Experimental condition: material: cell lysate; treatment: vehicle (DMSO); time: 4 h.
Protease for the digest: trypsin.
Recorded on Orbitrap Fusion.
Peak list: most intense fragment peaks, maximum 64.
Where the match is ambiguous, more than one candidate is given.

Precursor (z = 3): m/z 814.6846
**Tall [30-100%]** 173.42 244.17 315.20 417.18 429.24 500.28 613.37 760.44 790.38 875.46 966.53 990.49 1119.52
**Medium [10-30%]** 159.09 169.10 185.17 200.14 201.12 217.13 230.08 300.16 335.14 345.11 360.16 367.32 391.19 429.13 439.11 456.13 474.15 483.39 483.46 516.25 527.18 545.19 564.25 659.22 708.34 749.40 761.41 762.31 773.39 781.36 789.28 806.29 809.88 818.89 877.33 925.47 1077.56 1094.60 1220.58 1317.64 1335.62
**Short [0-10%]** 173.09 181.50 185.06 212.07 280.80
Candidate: DNDEANFGPFDTEDDFLANAPK
Assignment confidence: confident
Mods: none
Formula: C106H148N26O41
Theoretical neutral mass: 2441.0295 Da
Mass error: +1.0 ppm
Intensity explained: 62%
Protein match: Glucan-binding YG repeat protein (ABID13_002364, A0ABV2FXG7)
Residues: 380-401
Protein's organism: Enterocloster citroniae
Fragment ions: int(AP) (169.10) | b2-H2O (212.07) | b2 (230.08) | y2 (244.17) | y3 (315.20) | b3 (345.11) | int(PFD) (360.16) | int(GPFD) (417.18) | y4 (429.24) | b4-H2O (456.13) | b4 (474.15) | y5 (500.28) | b5-H2O (527.18) | b5 (545.19) | y6 (613.37) | b6 (659.22) | y7 (760.44) | y14-H2O²⁺ (781.36) | b7-NH3 (789.28) | y14²⁺ (790.38) | b7 (806.29) | y15-H2O²⁺ (809.88) | y15²⁺ (818.89) | y8 (875.46) | y9 (990.49) | y10 (1119.52) | y11 (1220.58) | y12 (1335.62)